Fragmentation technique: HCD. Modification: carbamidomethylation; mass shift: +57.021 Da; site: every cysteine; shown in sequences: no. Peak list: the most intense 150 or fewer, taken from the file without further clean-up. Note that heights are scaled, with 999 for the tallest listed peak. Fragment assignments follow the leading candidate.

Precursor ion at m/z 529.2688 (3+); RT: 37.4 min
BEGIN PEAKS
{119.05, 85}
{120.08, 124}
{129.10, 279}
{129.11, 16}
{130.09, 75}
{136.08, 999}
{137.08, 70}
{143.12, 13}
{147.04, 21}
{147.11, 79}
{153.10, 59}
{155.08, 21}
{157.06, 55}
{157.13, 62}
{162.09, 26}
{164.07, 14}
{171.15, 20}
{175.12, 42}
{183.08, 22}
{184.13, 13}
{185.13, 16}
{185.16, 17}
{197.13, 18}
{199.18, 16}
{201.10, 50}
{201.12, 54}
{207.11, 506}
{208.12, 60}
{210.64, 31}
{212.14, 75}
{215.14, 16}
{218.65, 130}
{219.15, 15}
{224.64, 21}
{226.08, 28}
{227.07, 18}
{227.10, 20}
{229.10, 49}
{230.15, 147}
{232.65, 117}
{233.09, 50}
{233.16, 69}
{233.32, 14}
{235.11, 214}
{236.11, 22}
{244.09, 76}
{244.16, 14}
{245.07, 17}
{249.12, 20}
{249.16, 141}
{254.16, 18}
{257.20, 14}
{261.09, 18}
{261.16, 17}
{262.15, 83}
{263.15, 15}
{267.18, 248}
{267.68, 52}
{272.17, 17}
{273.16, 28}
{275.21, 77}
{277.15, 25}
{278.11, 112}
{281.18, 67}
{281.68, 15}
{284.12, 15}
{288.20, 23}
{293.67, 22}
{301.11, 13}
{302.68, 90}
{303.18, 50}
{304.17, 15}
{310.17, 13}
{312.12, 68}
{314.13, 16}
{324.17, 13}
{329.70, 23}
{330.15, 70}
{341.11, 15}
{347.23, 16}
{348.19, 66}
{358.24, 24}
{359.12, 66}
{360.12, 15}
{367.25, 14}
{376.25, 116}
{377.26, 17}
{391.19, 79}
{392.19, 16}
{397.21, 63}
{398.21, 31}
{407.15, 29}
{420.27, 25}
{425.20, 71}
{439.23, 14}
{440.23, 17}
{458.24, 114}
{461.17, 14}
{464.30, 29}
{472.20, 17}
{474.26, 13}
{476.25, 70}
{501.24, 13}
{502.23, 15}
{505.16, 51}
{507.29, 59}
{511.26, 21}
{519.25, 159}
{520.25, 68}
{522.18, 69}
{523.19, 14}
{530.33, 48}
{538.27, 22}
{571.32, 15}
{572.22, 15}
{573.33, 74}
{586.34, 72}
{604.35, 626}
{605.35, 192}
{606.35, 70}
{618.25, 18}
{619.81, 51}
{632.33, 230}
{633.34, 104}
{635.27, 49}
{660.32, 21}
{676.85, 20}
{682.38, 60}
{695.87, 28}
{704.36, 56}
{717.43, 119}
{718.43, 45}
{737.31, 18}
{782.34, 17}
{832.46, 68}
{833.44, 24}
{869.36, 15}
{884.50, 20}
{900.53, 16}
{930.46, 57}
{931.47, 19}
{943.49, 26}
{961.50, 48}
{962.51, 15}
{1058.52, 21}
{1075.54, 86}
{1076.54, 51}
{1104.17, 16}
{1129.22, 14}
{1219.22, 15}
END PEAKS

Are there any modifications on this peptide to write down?
None to report.

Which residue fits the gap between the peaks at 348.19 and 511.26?
The match is tyrosine (Y): gap 163.07, residue mass 163.06.

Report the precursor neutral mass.
From (m/z − 1.00728) × 3 we get 1584.785 Da.

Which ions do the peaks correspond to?
147.11: y1, 275.21: y2, 376.25: y3, 507.29: y4, 604.35: y5, 302.68: y5(2+), 717.43: y6, 832.46: y7, 961.50: y8, 1075.54: y9, 538.27: y9(2+), 619.81: y10(2+), 235.11: b2, 348.19: b3, 511.26: b4, 869.36: b7, 129.10: y1-H2O, 130.09: y1-NH3, 257.20: y2-H2O, 358.24: y3-H2O, 586.34: y5-H2O, 293.67: y5-H2O(2+), 943.49: y8-H2O, 1058.52: y9-NH3, 737.31: b6-NH3, 207.11: a2, 157.13: AI-CO internal, 185.13: AI internal, 201.10: PM-CO internal, 212.14: TK-H2O internal, 226.08: NE-H2O internal, 227.07: ED-H2O internal, 229.10: PM internal, 230.15: TK internal, 244.09: NE internal, 245.07: ED internal, 249.16: IY-CO internal, 277.15: IY internal, 278.11: YN internal, 330.15: PMT internal, 341.11: NED-H2O internal, 359.12: NED internal, 407.15: YNE internal, 458.24: PMTK internal, 472.20: NEDI internal, 522.18: YNED internal, 136.08: immonium Y, 137.08: immonium Y iso1, 208.12: a2 iso1, 236.11: b2 iso1, 303.18: y5(2+) iso1, 360.12: NED internal iso1, 377.26: y3 iso1, 523.19: YNED internal iso1, 605.35: y5 iso1, 718.43: y6 iso1, 962.51: y8 iso1, 1076.54: y9 iso1

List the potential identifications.
YAIYNEDIPMTKK
ID confidence: 99%

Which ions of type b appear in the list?
b2, b3, b4 and b7.

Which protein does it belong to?
Putative ankyrin repeat domain-containing protein 26-like protein (ANKRD26P1, Q6NSI1), residues 155 to 167.

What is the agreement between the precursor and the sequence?
By calculation the m/z is 529.2692, which means an error of -0.8 ppm.

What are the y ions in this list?
y1, y2, y3, y4, y5, y6, y7, y8, y9 and y10.